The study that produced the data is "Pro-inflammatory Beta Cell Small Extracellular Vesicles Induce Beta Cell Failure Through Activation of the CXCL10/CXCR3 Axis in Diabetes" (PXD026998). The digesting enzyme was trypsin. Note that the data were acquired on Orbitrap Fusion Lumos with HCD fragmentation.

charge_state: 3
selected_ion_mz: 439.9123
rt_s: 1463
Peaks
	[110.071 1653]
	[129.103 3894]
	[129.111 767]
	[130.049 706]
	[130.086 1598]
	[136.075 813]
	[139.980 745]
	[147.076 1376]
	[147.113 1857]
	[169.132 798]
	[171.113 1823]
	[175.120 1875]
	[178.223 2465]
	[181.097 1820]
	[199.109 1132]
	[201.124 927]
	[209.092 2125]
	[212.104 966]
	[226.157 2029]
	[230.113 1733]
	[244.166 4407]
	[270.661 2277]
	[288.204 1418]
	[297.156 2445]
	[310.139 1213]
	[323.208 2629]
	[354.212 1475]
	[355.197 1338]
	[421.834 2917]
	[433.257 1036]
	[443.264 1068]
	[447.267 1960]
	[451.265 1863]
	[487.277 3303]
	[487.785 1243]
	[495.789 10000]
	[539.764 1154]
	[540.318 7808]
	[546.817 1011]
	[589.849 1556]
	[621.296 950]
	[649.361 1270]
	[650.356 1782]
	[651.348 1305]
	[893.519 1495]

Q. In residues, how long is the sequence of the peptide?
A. The peptide is 12 residues long.

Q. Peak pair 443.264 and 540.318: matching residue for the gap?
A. Taking the difference yields 97.054, in agreement with proline (P), residue mass 97.053.

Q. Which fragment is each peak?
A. y1 (147.113) | y2 (244.166) | y4 (443.264) | y5 (540.318) | y5++ (270.661) | y8 (893.519) | y8++ (447.267) | y9++ (495.789) | b6 (650.356) | y1-H2O (129.103) | y1-NH3 (130.086) | y2-H2O (226.157) | y3-H2O (354.212) | y3-NH3 (355.197) | y6-NH3 (651.348) | y9-NH3++ (487.277) | b2-H2O (209.092) | b3-H2O (310.139) | a2 (199.109) | internal-QPA (297.156) | internal-PPK (323.208) | internal-PPKQ (451.265)

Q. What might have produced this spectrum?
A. EPTPPKQPAQPK
P(correct): 0.99

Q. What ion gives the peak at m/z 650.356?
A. m/z 650.356 is identified as b6, representing the first 6 residues (EPTPPK), charge 1+.

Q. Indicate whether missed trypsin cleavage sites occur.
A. Cleavage did not occur after K6; the total is 1.

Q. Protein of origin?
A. Prosaposin (Psap, Q61207), residues 414 to 425.